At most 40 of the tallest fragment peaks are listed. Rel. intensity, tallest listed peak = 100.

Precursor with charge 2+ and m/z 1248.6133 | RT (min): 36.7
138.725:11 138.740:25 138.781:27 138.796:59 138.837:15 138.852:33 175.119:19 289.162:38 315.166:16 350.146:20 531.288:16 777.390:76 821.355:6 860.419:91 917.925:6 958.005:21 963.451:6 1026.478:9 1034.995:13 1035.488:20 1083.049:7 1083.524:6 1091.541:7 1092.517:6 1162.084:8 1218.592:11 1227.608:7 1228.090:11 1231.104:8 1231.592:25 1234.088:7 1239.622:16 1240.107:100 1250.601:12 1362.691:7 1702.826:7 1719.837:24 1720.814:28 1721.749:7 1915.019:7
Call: SLNLPHDWGVEGPFRMEIENR - good, 90%
PTMs: none
Calculated monoisotopic mass: 2495.2016 Da
Backbone bonds with an ion: 7 of 20
Source protein: Glycoside hydrolase family 2 sugar binding (Amuc_0290, B2UMS6)
Location: 213-233
Order taken from the database: S1-N3, P5-H6, W8-E17, I18-E19
Peak annotations:
138.725 11 ?
138.740 25 ?
138.781 27 ?
138.796 59 ?
138.837 15 ?
138.852 33 ?
175.119 19 y1
289.162 38 y2
315.166 16 b3
350.146 20 internal PHD
531.288 16 y4
777.390 76 b7
821.355 6 ?
860.419 91 y14^2
917.925 6 y15^2
958.005 21 ?
963.451 6 ?
1026.478 9 y17-NH3^2
1034.995 13 y17^2
1035.488 20 y17^2 isotope
1083.049 7 ?
1083.524 6 ?
1091.541 7 y18^2
1092.517 6 ?
1162.084 8 ?
1218.592 11 ?
1227.608 7 ?
1228.090 11 ?
1231.104 8 ?
1231.592 25 ?
1234.088 7 ?
1239.622 16 ?
1240.107 100 parent-NH3^2
1250.601 12 ?
1362.691 7 ?
1702.826 7 ?
1719.837 24 y14
1720.814 28 ?
1721.749 7 ?
1915.019 7 ?

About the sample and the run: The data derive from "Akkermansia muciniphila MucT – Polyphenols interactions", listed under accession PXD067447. Source species: Akkermansia muciniphila ATCC BAA-835. Recorded for this sample: strain: MucT (ATCC BAA-835); material: cells; medium: basal medium; treatment: vehicle control; time: 21 h. Cleavage enzyme: trypsin. Note that the data were acquired on Orbitrap Exploris 480 with HCD fragmentation.